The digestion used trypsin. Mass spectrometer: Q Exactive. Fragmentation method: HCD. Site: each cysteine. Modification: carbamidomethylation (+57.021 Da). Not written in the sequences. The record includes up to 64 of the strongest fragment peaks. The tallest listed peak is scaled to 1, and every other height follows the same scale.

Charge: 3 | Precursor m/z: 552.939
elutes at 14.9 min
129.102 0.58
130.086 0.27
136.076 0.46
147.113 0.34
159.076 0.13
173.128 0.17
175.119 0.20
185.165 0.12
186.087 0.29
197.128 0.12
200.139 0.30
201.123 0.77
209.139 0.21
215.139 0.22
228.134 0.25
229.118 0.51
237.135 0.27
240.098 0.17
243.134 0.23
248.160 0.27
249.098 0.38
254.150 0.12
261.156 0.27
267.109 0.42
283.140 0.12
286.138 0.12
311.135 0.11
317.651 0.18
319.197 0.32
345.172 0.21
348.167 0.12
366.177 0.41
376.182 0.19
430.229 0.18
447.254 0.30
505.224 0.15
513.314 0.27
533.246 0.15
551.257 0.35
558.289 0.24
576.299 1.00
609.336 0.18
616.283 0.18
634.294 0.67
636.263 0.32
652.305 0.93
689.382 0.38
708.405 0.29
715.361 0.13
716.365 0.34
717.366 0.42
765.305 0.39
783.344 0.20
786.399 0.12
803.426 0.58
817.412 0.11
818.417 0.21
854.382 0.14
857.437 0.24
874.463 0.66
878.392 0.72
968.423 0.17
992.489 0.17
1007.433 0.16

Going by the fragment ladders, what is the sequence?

The precursor's neutral mass is 1655.795 Da, given m/z 552.939 and charge 3+.

Beginning at water plus a proton (19.018), read the y ions from the C-terminus:
y1 147.113: +128.095 = K
y2 248.160: +101.047 = T
y3 319.197: +71.037 = A
y4 447.254: +128.057 = Q
y5 576.299: +129.045 = E
y6 689.382: +113.083 = L/I
y7 803.426: +114.044 = N
y8 874.463: +71.037 = A
MH+ exceeds the last y ion by 782.34, corresponding to a gap that this step does not resolve

Stepping through the b ions from the N-terminus, beginning from a proton (1.007):
b2 267.109: +266.102 = a gap (could be E + H, in either order)
b3 366.177: +99.068 = V
b5 551.257: +185.080 = a gap (could be A + N, or G + Q, in either order)
b6 652.305: +101.048 = T
b7 783.344: +131.039 = M
b8 854.382: +71.038 = A
b9 968.423: +114.041 = N

Combined: [266.102 Da]V[185.080 Da]TMANLEQATK. These steps give only the mass of each gap. Mass does not tell L from I, so L stands for either.

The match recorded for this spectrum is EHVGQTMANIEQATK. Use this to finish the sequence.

266.102 Da is EH, whose residues add up to 266.102.
185.080 Da is GQ, whose residues add up to 185.080.
The whole peptide comes to 1655.794 Da, against 1655.795 measured.

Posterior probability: 0.99
Interpreted peaks:
y1 147.113
y2 248.160
y3 319.197
y4 447.254
y5 576.299
y6 689.382
y7 803.426
y8 874.463
b2 267.109
b3 366.177
b5 551.257
b6 652.305
b7 783.344
b8 854.382
b9 968.423
y1-H2O 129.102
y1-NH3 130.086
y4-NH3 430.229
y5-H2O 558.289
y7-NH3 786.399
y8-NH3 857.437
b2-H2O 249.098
b3-H2O 348.167
b5-H2O 533.246
b6-H2O 634.294
b6-H2O^2 317.651
internal GQ 186.087
internal HV-CO 209.139
internal IE-CO 215.139
internal HV 237.135
internal IE 243.134
Looks chimeric with: VQIEMEDGGK (2+), giving b2 228.134, y3 261.156, y4 376.182, y5 505.224, y6 636.263, y7 765.305, y8 878.392